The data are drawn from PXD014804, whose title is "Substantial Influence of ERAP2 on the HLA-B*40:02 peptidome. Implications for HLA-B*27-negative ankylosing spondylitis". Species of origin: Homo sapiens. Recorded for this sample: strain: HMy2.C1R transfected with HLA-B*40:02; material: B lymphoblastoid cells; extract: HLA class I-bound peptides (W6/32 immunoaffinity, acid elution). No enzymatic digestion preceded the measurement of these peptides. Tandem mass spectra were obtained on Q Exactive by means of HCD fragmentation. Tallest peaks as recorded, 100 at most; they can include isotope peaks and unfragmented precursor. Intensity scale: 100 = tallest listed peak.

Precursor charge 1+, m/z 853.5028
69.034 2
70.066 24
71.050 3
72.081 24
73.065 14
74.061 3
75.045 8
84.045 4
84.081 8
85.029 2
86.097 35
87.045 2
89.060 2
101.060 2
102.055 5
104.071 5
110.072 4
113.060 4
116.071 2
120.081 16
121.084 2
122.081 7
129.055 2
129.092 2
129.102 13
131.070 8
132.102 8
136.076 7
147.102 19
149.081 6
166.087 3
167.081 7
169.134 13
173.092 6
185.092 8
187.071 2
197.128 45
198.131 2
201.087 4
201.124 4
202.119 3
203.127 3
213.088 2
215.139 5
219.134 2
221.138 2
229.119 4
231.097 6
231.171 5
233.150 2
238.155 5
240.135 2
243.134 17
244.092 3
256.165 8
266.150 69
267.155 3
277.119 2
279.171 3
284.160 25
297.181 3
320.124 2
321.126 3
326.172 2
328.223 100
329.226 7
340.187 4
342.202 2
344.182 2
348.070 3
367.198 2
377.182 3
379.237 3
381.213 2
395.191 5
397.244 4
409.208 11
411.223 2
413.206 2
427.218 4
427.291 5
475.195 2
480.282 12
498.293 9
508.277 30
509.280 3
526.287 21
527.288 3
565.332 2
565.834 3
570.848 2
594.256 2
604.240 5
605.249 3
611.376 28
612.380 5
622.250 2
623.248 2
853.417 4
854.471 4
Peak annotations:
328.223: y3
266.150: internal PSV-H2O
197.128: internal VP
86.097: immonium L/I
508.277: b5-H2O
611.376: y6
284.160: internal PSV
70.066: immonium P
72.081: immonium V
526.287: b5
243.134: b2
169.134: internal VP-CO
480.282: internal PSVPV
409.208: b4-H2O
498.293: a5
185.092: internal PS
132.102: y1
329.226: y3 isotope
167.081: internal PS-H2O
427.291: y4
231.171: y2
102.055: immonium E
215.139: a2
612.380: y6 isotope
427.218: b4
340.187: b3
84.045: immonium E-H2O
267.155: internal PSV-H2O isotope
509.280: b5-H2O isotope
527.288: b5 isotope
413.206: internal EPSV
198.131: internal VP isotope
381.213: internal PSVP
Best match: LEPSVPVL
ID confidence: secure, 99%
Intensity explained: 66% | Bond coverage: 6 of 7 | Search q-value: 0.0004 | Species: Homo sapiens | Measured neutral mass: 852.496 Da | Order not fixed by the main ion series: L1-E2